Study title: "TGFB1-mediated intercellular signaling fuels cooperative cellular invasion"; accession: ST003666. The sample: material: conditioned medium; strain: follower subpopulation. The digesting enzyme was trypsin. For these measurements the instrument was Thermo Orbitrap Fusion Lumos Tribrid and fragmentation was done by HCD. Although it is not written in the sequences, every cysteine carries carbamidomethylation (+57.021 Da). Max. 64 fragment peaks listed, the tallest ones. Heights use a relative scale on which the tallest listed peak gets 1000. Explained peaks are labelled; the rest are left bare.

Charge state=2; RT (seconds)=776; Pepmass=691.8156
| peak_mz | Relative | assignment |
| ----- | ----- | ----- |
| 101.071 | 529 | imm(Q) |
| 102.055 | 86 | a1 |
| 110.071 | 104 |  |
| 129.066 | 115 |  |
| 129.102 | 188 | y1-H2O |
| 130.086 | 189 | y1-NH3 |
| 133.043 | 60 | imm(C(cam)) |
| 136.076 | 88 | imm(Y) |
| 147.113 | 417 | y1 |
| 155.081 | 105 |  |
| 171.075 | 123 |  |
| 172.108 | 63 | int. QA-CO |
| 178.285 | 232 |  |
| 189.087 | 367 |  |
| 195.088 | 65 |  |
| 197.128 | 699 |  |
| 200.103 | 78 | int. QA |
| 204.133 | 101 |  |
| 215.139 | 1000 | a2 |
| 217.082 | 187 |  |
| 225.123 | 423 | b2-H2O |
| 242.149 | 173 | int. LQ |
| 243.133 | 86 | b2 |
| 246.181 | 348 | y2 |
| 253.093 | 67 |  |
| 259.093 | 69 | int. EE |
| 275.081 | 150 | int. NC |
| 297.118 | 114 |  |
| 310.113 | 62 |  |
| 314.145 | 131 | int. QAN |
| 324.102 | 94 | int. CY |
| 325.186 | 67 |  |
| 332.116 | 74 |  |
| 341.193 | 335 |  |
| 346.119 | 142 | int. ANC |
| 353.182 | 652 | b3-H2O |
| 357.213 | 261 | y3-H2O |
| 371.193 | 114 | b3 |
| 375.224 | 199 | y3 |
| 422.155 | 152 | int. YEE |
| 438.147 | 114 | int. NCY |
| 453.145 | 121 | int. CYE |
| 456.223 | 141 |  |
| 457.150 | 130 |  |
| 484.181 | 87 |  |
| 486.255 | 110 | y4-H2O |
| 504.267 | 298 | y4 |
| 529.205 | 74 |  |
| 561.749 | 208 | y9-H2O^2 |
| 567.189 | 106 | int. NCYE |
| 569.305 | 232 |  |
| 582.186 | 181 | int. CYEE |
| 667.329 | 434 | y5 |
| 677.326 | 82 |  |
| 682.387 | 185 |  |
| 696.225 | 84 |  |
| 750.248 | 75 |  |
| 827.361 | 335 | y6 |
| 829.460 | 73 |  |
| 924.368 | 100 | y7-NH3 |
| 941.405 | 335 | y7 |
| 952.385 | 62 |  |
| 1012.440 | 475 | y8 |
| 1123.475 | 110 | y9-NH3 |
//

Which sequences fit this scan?
1. ELQANCYEEVK - 99%

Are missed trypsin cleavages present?
Zero.

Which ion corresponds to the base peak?
You are looking at a2 at m/z 215.139, which corresponds to the first 2 residues (EL), charge 1+, minus CO.

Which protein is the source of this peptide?
Cofilin-1 (CFL1, P23528), residues 134 to 144.